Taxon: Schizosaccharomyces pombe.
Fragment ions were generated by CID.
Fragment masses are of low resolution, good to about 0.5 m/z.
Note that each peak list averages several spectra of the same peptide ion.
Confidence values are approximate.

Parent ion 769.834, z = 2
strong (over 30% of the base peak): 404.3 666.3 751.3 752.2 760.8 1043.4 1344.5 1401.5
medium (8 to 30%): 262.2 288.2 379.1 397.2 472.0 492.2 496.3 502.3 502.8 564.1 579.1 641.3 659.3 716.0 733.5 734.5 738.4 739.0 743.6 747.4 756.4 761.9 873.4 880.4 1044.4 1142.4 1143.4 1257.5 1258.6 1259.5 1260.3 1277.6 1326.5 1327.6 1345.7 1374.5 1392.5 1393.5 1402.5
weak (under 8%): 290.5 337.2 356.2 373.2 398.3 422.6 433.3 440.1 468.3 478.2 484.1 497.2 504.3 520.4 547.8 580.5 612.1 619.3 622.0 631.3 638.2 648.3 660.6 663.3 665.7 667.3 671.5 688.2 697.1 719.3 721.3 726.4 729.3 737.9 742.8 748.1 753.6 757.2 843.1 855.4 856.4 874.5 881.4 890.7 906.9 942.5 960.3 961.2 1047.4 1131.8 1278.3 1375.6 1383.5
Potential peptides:
1. HGSDVYDVSSTEDK - 0.99
Calculated mass: 1537.6532 Da
Bonds covered: 11 of 13
Species: Schizosaccharomyces pombe
Residues whose order the peaks leave open: D7-V8, T11-E12
Peak assignments: 262.2 y2, 373.2 y3-H2O, 379.1 b4-H2O, 397.2 b4, 398.3 b4 isotope, 468.3 a5, 478.2 b5-H2O, 492.2 y4, 496.3 b5, 497.2 b5 isotope, 579.1 y5, 631.3 a6, 641.3 b6-H2O, 648.3 y6-H2O, 659.3 b6, 666.3 y6, 667.3 y6 isotope, 747.4 y7-H2O, 760.8 p-H2O(2+), 855.4 b8-H2O, 856.4 b8-H2O isotope, 873.4 b8, 874.5 b8 isotope, 880.4 y8, 881.4 y8 isotope, 960.3 b9, 1043.4 y9, 1044.4 y9 isotope, 1047.4 b10, 1142.4 y10, 1143.4 y10 isotope, 1257.5 y11, 1258.6 y11 isotope, 1259.5 b12-H2O, 1260.3 b12-H2O isotope, 1277.6 b12, 1344.5 y12, 1345.7 y12 isotope, 1374.5 b13-H2O, 1375.6 b13-H2O isotope, 1383.5 y13-H2O, 1392.5 b13, 1393.5 b13 isotope, 1401.5 y13, 1402.5 y13 isotope